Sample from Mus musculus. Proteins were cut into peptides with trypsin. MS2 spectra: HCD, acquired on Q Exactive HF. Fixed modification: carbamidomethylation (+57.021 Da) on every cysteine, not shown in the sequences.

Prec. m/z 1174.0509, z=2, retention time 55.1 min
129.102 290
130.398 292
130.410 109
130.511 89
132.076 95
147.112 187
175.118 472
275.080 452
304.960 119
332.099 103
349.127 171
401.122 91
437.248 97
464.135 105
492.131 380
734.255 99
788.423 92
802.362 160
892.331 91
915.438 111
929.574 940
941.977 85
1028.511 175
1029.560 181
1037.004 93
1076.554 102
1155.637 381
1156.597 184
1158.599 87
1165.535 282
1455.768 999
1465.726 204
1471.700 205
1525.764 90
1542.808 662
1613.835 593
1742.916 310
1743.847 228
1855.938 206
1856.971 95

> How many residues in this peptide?
Residues: 20.

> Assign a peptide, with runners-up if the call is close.
  NCGCLEASPSLEQLREENLK - very high

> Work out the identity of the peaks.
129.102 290 y1-H2O
130.398 292 unassigned
130.410 109 unassigned
130.511 89 unassigned
132.076 95 unassigned
147.112 187 y1
175.118 472 unassigned
275.080 452 b2
304.960 119 unassigned
332.099 103 b3
349.127 171 unassigned
401.122 91 unassigned
437.248 97 unassigned
464.135 105 a4
492.131 380 b4
734.255 99 b6
788.423 92 y6
802.362 160 unassigned
892.331 91 b8
915.438 111 unassigned
929.574 940 unassigned
941.977 85 unassigned
1028.511 175 y18-NH3++
1029.560 181 y8
1037.004 93 y18++
1076.554 102 unassigned
1155.637 381 unassigned
1156.597 184 unassigned
1158.599 87 y9
1165.535 282 p-NH3++
1455.768 999 y12
1465.726 204 unassigned
1471.700 205 unassigned
1525.764 90 y13-NH3
1542.808 662 y13
1613.835 593 y14
1742.916 310 unassigned
1743.847 228 unassigned
1855.938 206 y16
1856.971 95 unassigned

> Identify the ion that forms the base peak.
The peak at m/z 1455.768 is the ion y12, which here means the last 12 residues (PSLEQLREENLK), charge 1+.